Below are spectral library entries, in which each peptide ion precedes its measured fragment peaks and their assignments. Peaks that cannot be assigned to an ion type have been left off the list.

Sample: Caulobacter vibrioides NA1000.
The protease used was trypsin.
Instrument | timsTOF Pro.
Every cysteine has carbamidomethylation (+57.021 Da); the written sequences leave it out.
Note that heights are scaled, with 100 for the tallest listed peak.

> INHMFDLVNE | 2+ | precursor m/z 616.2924
245.072,"8.6" (y2-NH3)
262.101,"4.8" (y2)
436.203,"5.8" (b7++)
485.744,"5.0" (b8++)
496.231,"14.8" (b4)
551.234,"4.8" (y9-NH3++)
643.296,"6.1" (b5)
741.294,"5.9" (b6-NH3)
758.325,"40.8" (b6)
843.413,"21.8" (a7)
871.411,"100.0" (b7)
942.487,"12.4" (a8)
970.477,"61.7" (b8)
1084.519,"7.2" (b9)
1085.528,"7.3" (b9 isotope)
Assignment confidence: very strong

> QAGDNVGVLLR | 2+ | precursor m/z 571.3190
288.199,"9.1" (y2)
354.138,"4.5" (b4-H2O)
355.120,"5.7" (b4-NH3)
401.284,"22.8" (y3)
469.171,"14.9" (b5-NH3)
557.375,"93.0" (y5)
562.313,"100.0" (precursor-H2O++)
568.236,"21.1" (b6-NH3)
625.249,"10.1" (b7-NH3)
656.448,"18.2" (y6)
753.456,"14.8" (y7-NH3)
770.488,"34.3" (y7)
925.507,"12.5" (y9-NH3)
942.535,"43.2" (y9)
1013.574,"12.3" (y10)
1141.636,"20.7" (precursor)
Assignment confidence: very strong

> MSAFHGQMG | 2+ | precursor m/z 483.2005
318.109,"15.4" (y3-NH3)
409.172,"13.6" (y8-NH3++)
512.187,"22.1" (y5-NH3)
529.212,"54.2" (y5)
574.242,"21.3" (b5)
603.270,"12.0" (a6)
631.271,"17.5" (b6)
676.286,"13.9" (y6)
730.302,"15.9" (y7-NH3)
747.318,"56.7" (y7)
759.321,"100.0" (b7)
817.328,"35.5" (y8-NH3)
834.359,"44.8" (y8)
Assignment confidence: very strong

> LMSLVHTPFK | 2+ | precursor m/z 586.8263
217.137,"22.3" (a2)
245.129,"9.8" (b2)
332.162,"19.3" (b3)
391.234,"39.1" (y3)
421.246,"10.8" (y7++)
421.750,"11.3" (y7++ isotope)
455.758,"10.9" (y8-H2O++)
464.760,"11.1" (y8++)
492.280,"36.2" (y4)
530.282,"12.1" (y9++)
577.830,"16.7" (precursor-H2O++)
611.328,"28.0" (y5-H2O)
629.342,"47.7" (y5)
728.406,"55.7" (y6)
782.427,"11.5" (b7)
841.488,"15.4" (y7)
910.517,"12.8" (y8-H2O)
928.520,"100.0" (y8)
1059.555,"38.2" (y9)
Assignment confidence: very strong

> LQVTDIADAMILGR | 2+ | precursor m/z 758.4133
242.150,"38.5" (b2)
341.220,"48.8" (b3)
557.289,"27.7" (b5)
660.395,"13.6" (y6)
670.375,"28.4" (b6)
775.411,"50.7" (y7)
846.457,"48.6" (y8)
959.539,"36.9" (y9)
1074.556,"51.7" (y10)
1171.606,"13.1" (b11)
1175.605,"100.0" (y11)
1274.680,"62.2" (y12)
Assignment confidence: very strong